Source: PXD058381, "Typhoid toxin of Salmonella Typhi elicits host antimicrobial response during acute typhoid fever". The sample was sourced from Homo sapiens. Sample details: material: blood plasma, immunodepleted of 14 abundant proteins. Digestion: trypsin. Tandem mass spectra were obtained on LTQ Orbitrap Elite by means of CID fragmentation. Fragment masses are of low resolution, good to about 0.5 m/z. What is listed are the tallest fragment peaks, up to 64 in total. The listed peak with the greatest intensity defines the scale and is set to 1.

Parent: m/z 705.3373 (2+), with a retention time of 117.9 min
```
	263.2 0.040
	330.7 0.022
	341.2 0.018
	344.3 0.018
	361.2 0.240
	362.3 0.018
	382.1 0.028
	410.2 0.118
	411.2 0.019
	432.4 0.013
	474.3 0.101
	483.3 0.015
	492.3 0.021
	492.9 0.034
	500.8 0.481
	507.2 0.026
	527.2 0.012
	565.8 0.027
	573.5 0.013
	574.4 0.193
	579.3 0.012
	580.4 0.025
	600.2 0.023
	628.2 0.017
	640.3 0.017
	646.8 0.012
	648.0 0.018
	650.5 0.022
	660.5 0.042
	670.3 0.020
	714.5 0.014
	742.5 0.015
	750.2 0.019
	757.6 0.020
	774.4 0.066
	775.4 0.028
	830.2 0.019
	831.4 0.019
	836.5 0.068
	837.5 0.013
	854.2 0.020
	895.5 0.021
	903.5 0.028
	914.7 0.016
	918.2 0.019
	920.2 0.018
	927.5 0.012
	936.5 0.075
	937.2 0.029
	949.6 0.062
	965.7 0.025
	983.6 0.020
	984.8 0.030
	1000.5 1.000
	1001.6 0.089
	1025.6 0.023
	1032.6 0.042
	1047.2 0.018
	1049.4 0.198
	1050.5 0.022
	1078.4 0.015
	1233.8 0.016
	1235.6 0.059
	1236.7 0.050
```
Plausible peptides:
1. [Formyl]-SFFPENWLWR 85%
2. S[Formyl]FFPENWLWR 5%
The site of the modification is ambiguous.
Theoretical neutral mass: 1408.6564 Da | Share of listed intensity explained: 77% | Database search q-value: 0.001 | Precursor neutral mass: 1408.660 Da | Order taken from the database: S1-F2
Peak identities (first sequence): 361.2: y2, 474.3: y3, 660.5: y4, 774.4: y5, 903.5: y6, 1000.5: y7, 500.8: y7^2, 574.4: y8^2, 263.2: b2, 410.2: b3, 507.2: b4, 936.5: b7, 1049.4: b8, 1235.6: b9, 1032.6: b8-NH3, 382.1: a3, 362.3: y2 iso1, 411.2: b3 iso1, 775.4: y5 iso1, 1001.6: y7 iso1, 1050.5: b8 iso1, 1236.7: b9 iso1